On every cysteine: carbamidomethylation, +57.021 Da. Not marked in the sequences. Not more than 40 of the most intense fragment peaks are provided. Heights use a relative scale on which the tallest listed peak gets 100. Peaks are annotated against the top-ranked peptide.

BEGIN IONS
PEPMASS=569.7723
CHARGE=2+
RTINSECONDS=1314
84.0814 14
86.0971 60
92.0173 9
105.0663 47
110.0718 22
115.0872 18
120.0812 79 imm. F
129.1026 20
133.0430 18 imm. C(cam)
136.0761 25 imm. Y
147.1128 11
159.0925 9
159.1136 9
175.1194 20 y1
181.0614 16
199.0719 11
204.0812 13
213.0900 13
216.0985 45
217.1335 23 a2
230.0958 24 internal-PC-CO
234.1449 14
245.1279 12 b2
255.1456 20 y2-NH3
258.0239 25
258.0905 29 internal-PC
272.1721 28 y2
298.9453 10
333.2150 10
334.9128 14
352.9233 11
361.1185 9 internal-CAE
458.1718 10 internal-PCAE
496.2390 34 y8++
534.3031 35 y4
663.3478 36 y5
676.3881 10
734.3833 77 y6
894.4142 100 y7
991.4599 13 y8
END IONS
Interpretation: FPCAEYVPR
Estimated confidence: 0.99
Calculated monoisotopic mass: 1137.5277 Da
Explained intensity: 59%
Bond coverage: 7 of 8
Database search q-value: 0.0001
From protein: Pleiotropic ABC efflux transporter of multiple drugs (PDR5, P33302)
Protein's organism: Saccharomyces cerevisiae
Precursor neutral mass: 1137.530 Da
Residues whose order the peaks leave open: Y6-V7

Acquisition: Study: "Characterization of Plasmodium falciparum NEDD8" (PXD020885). Sample organism: Saccharomyces cerevisiae. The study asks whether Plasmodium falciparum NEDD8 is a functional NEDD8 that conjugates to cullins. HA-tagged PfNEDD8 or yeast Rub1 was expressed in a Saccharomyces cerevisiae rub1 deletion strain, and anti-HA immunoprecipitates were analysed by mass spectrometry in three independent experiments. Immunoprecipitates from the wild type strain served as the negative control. Sample details: strain: BY4741; material: anti-HA immunoprecipitate of cell lysate; genotype: wild type; treatment: anti-HA immunoprecipitation; medium: YPD; extract: in-gel tryptic digest. Peptides were generated by digestion with trypsin. Spectra from Q Exactive HF, fragmentation method HCD.